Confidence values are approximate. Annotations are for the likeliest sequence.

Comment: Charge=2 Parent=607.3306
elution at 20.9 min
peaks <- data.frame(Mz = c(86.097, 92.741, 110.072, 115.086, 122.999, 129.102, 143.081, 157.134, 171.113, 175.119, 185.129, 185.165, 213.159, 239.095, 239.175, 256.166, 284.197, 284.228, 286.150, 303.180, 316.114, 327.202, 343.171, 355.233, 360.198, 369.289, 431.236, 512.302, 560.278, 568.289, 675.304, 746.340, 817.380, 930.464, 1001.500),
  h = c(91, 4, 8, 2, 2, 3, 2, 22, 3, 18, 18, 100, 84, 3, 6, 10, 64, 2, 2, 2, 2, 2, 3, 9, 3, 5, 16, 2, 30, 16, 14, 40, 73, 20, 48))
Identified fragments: {"y1 +R": 175.119, "y2 +Q": 303.180, "y3 +G": 360.198, "y4 +A": 431.236, "y5 +E": 560.278, "y6 +D": 675.304, "y7 +A": 746.340, "y8 +A": 817.380, "y9 +I": 930.464, "y10 +A": 1001.500, "b2 +IV": 213.159, "b3 +A": 284.197, "y2-NH3": 286.150, "y3-NH3": 343.171, "a2": 185.165, "int AA-CO": 115.086, "int AA": 143.081, "int AI-CO": 157.134, "int VA": 171.113, "int AI": 185.129, "int AIA": 256.166, "int ADE": 316.114, "int AIAA": 327.202, "int VAIA": 355.233, "imm(L/I)": 86.097}
Top hit: IVAIAADEAGQR (confidence 99%)
PTMs: none
Calculated mass: 1212.6463 Da
Error: +0.3 ppm
Bonds covered: 10 of 11
Neutral mass: 1212.647 Da
Order taken from the database: I1-V2

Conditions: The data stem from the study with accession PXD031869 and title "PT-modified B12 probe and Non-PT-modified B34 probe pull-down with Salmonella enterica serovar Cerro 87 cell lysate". Species sampled: Salmonella enterica subsp. enterica serovar Cerro. Streptavidin bead pull-down with biotinylated DNA probes, SDS-PAGE, in-gel trypsin digestion, Strata X desalting, nano-LC C18 (44 min gradient), Q Exactive HCD MS/MS, Mascot search. Sample conditions: strain: Cerro 87; material: cell lysate pull-down; medium: LB; treatment: PT-modified DNA probe B12 pull-down. Protease: trypsin. Acquired on Q Exactive.